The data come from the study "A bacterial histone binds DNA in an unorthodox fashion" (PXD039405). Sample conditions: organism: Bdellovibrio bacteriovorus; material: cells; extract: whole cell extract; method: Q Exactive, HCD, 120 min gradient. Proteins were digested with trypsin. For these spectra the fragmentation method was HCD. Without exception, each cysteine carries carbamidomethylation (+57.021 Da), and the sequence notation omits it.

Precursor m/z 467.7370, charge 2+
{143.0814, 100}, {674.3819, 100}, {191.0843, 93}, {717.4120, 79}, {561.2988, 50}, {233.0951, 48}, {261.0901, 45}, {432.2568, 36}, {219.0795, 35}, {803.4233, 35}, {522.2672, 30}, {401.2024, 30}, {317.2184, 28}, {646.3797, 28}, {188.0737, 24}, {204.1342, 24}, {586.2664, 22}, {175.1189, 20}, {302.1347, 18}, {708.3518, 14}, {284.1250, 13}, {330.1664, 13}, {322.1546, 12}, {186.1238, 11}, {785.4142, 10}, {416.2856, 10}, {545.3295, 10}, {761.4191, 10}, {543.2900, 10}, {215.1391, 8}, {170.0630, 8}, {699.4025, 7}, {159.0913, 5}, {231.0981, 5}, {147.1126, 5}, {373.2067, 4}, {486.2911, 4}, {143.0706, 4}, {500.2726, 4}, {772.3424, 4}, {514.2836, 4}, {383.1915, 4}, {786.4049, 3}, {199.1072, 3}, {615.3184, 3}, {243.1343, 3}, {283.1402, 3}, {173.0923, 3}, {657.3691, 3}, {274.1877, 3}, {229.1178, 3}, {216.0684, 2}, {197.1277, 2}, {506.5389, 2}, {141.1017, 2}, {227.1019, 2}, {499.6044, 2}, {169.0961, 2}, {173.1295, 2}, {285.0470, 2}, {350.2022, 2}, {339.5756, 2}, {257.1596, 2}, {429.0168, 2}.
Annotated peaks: 175.1189 = y1 | 233.0951 = a2 | 257.1596 = y2-17 | 261.0901 = b2 | 274.1877 = y2 | 330.1664 = internal LES | 401.2024 = internal LESA | 432.2568 = y4 | 543.2900 = y5-18 | 561.2988 = y5 | 674.3819 = y6 | 785.4142 = y7-18 | 786.4049 = y7-17 | 803.4233 = y7
Sequences that fit:
  MELESAVR	99%
Formula: C38H67N11O14S
Calculated monoisotopic mass: 933.4590 Da
Error: +0.5 ppm
Explained intensity: 37%
Cleavages seen: 6 of 7
Measured neutral mass: 933.459 Da
Order not shown by the fragments: S5-A6